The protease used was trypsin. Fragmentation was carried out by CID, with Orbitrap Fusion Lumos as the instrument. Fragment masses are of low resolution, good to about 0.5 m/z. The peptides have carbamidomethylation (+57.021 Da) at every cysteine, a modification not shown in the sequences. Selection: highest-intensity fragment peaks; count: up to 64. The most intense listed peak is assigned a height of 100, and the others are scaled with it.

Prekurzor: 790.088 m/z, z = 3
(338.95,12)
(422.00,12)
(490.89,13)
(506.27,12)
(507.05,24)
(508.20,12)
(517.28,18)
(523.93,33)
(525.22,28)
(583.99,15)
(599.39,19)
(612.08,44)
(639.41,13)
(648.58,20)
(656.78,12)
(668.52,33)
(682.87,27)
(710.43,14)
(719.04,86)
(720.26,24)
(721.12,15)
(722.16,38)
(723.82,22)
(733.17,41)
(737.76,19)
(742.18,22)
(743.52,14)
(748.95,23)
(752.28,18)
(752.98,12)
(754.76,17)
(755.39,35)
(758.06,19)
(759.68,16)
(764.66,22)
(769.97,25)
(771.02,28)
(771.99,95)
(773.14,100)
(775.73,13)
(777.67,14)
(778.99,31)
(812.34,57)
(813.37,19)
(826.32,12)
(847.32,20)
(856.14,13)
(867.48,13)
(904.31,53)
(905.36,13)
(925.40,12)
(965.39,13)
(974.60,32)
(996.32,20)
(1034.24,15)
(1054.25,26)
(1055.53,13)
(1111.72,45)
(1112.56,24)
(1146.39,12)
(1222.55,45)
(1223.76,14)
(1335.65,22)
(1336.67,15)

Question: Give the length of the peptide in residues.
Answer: Residue count: 21.

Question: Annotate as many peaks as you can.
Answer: y3 at 422.00; b11^2 at 612.08; b12^2 at 668.52; y6 at 719.04; b13-H2O^2 at 723.82; b13^2 at 733.17; y14^2 at 771.99; b7 at 826.32; y7 at 847.32; y8 at 904.31; y8 M+1 at 905.36; b9 at 996.32; b19^2 at 1054.25; b20^2 at 1111.72; y10 at 1146.39; b11 at 1222.55; b12 at 1335.65; b12 M+1 at 1336.67

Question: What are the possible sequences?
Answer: IDGLLQWAVLLIEGKPSLCDQ, probability 98%